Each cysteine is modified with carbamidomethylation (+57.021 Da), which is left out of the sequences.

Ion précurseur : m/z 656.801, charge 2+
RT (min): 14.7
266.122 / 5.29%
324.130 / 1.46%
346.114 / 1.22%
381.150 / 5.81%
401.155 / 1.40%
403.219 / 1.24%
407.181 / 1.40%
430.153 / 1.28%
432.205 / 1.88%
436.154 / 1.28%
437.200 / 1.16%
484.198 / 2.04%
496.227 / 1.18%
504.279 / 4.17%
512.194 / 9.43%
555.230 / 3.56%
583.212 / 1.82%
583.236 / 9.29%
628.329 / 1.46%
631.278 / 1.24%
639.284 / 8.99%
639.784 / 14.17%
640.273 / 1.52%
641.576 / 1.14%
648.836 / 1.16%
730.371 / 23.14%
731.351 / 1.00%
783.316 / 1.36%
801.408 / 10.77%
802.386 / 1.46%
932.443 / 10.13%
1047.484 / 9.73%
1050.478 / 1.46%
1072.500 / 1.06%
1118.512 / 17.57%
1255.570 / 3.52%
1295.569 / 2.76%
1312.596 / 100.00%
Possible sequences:
#1 GHADMAPETVER (prob. 99%)
Elemental formula: C53H85N17O20S | Calculated mass: 1311.5877 Da
Ion assignments: 1312.596 [precursor] | 730.371 [y6] | 1118.512 [y10] | 801.408 [y7] | 932.443 [y8] | 1047.484 [y9] | 512.194 [b5] | 583.236 [b6] | 381.150 [b4] | 266.122 [b3] | 504.279 [y4] | 555.230 [a6] | 1255.570 [y11] | 484.198 [a5] | 324.130 [int HAD] | 496.227 [b10-H2O^2]

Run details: Organism: Caulobacter vibrioides NA1000. Sample conditions: strain: NA1000; medium: PYE. Digest: trypsin. The instrument was timsTOF Pro.